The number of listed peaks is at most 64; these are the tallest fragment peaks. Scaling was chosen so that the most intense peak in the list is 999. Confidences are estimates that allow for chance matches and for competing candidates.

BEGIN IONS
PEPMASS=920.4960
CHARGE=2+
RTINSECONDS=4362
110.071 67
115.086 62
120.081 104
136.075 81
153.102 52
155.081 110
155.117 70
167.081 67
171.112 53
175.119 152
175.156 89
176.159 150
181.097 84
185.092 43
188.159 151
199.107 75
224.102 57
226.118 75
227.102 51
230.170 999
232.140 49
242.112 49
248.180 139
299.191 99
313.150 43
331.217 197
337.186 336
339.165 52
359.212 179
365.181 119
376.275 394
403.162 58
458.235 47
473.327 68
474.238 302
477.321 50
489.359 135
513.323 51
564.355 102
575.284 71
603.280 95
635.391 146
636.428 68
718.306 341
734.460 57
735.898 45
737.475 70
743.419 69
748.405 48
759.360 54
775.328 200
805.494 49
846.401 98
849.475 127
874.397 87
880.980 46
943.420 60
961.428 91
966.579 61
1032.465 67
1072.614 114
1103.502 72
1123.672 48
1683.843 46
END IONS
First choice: [TMT6plex]-EDEDGVSAATFLK[TMT6plex]
Est. probability: 99%
Calculated monoisotopic mass: 1838.9668 Da
Precursor mass error: +5.8 ppm
Matched intensity: 51%
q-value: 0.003
Precursor neutral mass: 1838.977 Da
Residues whose order the peaks leave open: none
Labelled peaks: {"cleaved tag": 230.17, "y1": 376.28, "b4": 718.31, "b2": 474.24, "b5": 775.33, "a1": 331.22, "b1": 359.21, "y2": 489.36, "imm F": 120.08, "a6": 846.40, "b3": 603.28, "b7": 961.43, "b6": 874.40, "b9": 1103.50, "a3": 575.28, "y4": 737.48, "y3": 636.43, "b8": 1032.47, "y7": 966.58, "b7-H2O": 943.42}

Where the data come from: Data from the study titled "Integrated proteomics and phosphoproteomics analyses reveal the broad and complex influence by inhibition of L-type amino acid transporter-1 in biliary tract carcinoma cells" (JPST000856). Sample: Homo sapiens. Recorded for this sample: strain: KKU-213; material: biliary tract cancer cells; extract: IMAC phosphopeptide enrichment. Proteins were proteolysed with trypsin. The data come from Q Exactive.